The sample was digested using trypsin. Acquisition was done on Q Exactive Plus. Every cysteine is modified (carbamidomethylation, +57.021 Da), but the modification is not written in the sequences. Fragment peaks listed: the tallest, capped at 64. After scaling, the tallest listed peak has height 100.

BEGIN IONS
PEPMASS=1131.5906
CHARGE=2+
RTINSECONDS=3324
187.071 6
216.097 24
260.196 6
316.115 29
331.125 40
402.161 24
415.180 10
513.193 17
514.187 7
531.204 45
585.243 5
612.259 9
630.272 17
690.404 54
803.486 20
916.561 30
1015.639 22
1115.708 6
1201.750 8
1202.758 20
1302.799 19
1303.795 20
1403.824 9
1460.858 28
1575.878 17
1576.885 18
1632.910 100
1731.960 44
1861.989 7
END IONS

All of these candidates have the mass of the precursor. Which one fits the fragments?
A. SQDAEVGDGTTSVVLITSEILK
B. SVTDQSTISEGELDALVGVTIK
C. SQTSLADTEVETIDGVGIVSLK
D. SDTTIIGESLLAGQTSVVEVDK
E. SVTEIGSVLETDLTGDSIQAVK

A, sequence SQDAEVGDGTTSVVLITSEILK. Matches among the b and y ions: 17 for A, 2 for B, 2 for C, 0 for D and 0 for E.

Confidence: almost certain
Marked peaks: 1632.910: y16 | 690.404: y6 | 531.204: b5 | 1731.960: y17 | 331.125: b3 | 916.561: y8 | 316.115: internal DAE | 1460.858: y14 | 216.097: b2 | 402.161: b4 | 1015.639: y9 | 803.486: y7 | 1303.795: y12 13C | 1302.799: y12 | 1576.885: y15 13C | 630.272: b6 | 513.193: b5-H2O | 1575.878: y15 | 415.180: internal DAEV | 612.259: b6-H2O | 1403.824: y13 | 1201.750: y11 | 187.071: internal DA | 260.196: y2